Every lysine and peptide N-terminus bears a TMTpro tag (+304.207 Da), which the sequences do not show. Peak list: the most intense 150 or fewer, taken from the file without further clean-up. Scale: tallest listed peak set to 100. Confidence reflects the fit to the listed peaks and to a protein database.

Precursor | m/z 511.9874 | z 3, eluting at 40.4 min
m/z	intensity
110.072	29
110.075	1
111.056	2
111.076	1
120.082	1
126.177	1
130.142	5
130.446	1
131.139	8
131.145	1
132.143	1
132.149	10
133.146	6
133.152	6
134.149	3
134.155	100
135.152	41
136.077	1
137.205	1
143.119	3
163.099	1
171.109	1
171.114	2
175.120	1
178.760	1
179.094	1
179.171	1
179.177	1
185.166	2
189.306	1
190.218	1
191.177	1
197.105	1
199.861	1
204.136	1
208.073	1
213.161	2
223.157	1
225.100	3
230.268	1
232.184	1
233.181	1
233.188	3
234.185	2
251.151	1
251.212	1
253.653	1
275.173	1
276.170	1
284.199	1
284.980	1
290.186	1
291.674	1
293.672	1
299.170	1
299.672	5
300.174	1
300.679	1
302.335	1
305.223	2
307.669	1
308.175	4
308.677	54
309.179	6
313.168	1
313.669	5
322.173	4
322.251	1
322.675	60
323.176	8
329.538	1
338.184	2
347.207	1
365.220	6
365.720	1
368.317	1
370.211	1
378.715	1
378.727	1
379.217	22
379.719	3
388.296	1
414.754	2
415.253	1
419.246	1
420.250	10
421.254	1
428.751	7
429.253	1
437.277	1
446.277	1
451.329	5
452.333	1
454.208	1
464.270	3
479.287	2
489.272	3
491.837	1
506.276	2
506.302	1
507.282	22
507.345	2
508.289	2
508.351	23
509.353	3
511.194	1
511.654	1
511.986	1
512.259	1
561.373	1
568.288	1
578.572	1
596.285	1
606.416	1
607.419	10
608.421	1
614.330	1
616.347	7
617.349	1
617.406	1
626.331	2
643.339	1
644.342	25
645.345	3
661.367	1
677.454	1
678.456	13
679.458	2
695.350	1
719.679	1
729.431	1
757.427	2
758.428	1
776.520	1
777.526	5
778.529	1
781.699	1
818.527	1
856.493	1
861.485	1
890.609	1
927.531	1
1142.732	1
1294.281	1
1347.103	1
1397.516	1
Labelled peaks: 451.33 (y1 +K) | 508.35 (y2 +G) | 607.42 (y3 +V) | 678.46 (y4 +A) | 777.53 (y5 +V) | 890.61 (y6 +L) | 420.25 (b1 +D) | 507.28 (b2 +S) | 644.34 (b3 +H) | 322.68 (b3 2+) | 757.43 (b4 +L) | 379.22 (b4 2+) | 856.49 (b5 +V) | 428.75 (b5 2+) | 927.53 (b6 +A) | 464.27 (b6 2+) | 489.27 (b2-H2O) | 626.33 (b3-H2O) | 313.67 (b3-H2O 2+) | 370.21 (b4-H2O 2+) | 479.29 (a2) | 616.35 (a3) | 729.43 (a4) | 511.99 (precursor 3+) | 143.12 (internal VA-CO) | 171.11 (internal VA) | 185.17 (internal LV-CO) | 197.11 (internal SH-CO) | 213.16 (internal LV) | 225.10 (internal SH) | 284.20 (internal LVA) | 338.18 (internal SHL) | 110.07 (immonium H) | 130.14 (reporter ion) | 131.14 (reporter ion) | 131.15 (reporter ion) | 132.14 (reporter ion) | 132.15 (reporter ion) | 133.15 (reporter ion) | 133.15 (reporter ion) | 134.15 (reporter ion) | 134.16 (reporter ion) | 135.15 (reporter ion) | 111.08 (immonium H isotope) | 323.18 (b3 2+ isotope) | 379.72 (b4 2+ isotope) | 421.25 (b1 isotope) | 429.25 (b5 2+ isotope) | 452.33 (y1 isotope) | 508.29 (b2 isotope) | 509.35 (y2 isotope) | 608.42 (y3 isotope) | 617.35 (a3 isotope) | 645.35 (b3 isotope) | 679.46 (y4 isotope) | 758.43 (b4 isotope) | 778.53 (y5 isotope)
Leading candidate: DSHLVAVGK 99%
Modified residues: only the fixed ones | Elemental formula: C56[13C]14H118N14[15N]4O19 | Theoretical neutral mass: 1532.9172 Da | Explained intensity: 79% | Order not shown by the fragments: none

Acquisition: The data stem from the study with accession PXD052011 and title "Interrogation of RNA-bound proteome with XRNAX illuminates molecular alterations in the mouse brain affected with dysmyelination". Taxonomy: Mus musculus. Sample conditions: material: whole brain. The proteins had been digested by trypsin. Instrument: Q Exactive HF-X (fragmentation by HCD).